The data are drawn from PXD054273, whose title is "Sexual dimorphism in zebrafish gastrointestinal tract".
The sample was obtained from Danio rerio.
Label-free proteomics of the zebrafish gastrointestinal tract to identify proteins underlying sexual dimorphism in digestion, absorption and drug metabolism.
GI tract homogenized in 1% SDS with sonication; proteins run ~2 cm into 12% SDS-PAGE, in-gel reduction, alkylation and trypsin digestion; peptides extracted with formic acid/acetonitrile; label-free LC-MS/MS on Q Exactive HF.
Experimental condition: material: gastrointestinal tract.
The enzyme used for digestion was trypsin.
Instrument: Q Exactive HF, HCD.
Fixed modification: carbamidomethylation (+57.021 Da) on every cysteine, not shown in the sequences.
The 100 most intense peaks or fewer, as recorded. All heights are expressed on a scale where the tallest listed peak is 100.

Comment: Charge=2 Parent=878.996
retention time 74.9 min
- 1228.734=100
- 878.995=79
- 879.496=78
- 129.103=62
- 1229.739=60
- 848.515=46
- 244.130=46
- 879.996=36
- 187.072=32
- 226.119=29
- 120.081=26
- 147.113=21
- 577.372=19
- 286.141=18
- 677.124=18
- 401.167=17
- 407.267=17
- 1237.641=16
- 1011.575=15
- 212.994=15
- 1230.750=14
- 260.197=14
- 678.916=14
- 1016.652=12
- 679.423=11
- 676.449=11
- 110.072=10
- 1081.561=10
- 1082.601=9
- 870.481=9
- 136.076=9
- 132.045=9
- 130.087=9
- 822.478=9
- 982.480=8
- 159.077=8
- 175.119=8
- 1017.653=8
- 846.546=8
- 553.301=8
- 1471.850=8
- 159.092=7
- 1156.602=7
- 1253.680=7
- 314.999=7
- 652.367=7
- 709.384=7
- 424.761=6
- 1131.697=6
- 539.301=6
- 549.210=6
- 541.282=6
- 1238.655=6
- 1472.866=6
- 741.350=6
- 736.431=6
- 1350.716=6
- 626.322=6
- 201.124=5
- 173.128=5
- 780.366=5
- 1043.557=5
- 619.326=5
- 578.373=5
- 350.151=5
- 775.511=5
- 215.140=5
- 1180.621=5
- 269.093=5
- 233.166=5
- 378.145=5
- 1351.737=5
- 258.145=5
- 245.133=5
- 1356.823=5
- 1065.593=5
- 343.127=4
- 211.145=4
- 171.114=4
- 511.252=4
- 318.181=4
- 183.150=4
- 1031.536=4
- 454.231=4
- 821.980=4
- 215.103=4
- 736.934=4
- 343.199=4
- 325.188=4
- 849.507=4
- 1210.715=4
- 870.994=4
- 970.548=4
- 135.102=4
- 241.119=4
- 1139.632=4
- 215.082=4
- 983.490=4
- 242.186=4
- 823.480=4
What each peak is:
120.08	imm F
129.10	y1-H2O
130.09	y1-NH3
147.11	y1
159.08	a2
171.11	internal AV
187.07	b2
215.10	internal VD
242.19	y2-H2O
244.13	internal DK
245.13	internal DK isotope
258.15	a3
260.20	y2
286.14	b3
318.18	internal GIF
343.20	internal VDK
401.17	b4
407.27	y3
454.23	internal PDGLA
511.25	b5-H2O
541.28	b11++
553.30	internal PDGLAV
577.37	y5
578.37	y5 isotope
619.33	b13++
626.32	b6
676.45	y6
678.92	y13++
679.42	y13++ isotope
736.43	y14++
736.93	y14++ isotope
741.35	b7
775.51	y7
846.55	y8
870.48	p-NH3++
879.00	p++
879.50	p++ isotope
880.00	p++ 2nd isotope
982.48	b10
983.49	b10 isotope
1016.65	y10
1017.65	y10 isotope
1081.56	b11
1180.62	b12
1210.72	y12-H2O
1228.73	y12
1229.74	y12 isotope
1230.75	y12 2nd isotope
1237.64	b13
1238.66	b13 isotope
1350.72	b14
1356.82	y13
1471.85	y14
1472.87	y14 isotope
Sequence: DAVDKPDGLAVVGIFLK
P(correct): 99%
Runners-up: nothing close
Elemental formula: C81H133N19O24; Theoretical neutral mass: 1755.9771 Da; Bond coverage: 14 of 16; From protein: Carbonic anhydrase 2 isoform X1 (ca2, A0AC58IPR9); Taxon: Danio rerio; Neutral mass: 1755.977 Da; Residues the ladder does not order: D1-A2, G8-L9